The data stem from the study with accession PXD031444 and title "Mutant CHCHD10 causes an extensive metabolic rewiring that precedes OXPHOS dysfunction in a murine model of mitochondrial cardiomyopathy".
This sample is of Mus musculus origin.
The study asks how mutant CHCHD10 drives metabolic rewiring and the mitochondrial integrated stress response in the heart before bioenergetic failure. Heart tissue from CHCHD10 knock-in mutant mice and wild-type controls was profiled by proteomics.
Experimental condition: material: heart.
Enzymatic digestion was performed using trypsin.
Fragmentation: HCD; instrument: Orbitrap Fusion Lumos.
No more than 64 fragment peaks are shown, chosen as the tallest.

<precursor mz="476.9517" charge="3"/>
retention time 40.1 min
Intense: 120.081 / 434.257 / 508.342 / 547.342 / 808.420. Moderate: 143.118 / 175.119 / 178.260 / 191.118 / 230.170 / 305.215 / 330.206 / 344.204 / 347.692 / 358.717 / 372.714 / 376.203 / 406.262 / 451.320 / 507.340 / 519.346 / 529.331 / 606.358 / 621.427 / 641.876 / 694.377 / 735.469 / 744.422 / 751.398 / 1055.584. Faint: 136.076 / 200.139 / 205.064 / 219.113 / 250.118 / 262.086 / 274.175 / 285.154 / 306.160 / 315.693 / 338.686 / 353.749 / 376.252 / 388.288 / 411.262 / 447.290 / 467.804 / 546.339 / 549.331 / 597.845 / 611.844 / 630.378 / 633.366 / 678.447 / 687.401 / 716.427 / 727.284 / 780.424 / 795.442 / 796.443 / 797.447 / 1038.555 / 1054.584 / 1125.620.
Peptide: [TMTpro]-ELM[Oxidation]GGIGK[TMTpro] (0.99)
Chemical formula: C50[13C]14H111N11[15N]4O18S
Share of listed intensity explained: 57%
From protein: Reactive oxygen species modulator 1 (Romo1, P60603)
Species: Mus musculus
Explained peaks: 205.064 [internal-M[Oxidation]G], 262.086 [internal-M[Oxidation]GG], 285.154 [internal-GGIG], 305.215 [tag ion], 406.262 [a1], 434.257 [b1], 451.320 [y1], 508.342 [y2], 519.346 [a2], 529.331 [b2-H2O], 547.342 [b2], 621.427 [y3], 630.378 [b3-CH4SO], 678.447 [y4], 687.401 [b4-CH4SO], 694.377 [b3], 735.469 [y5], 744.422 [b5-CH4SO], 751.398 [b4], 780.424 [a5], 808.420 [b5]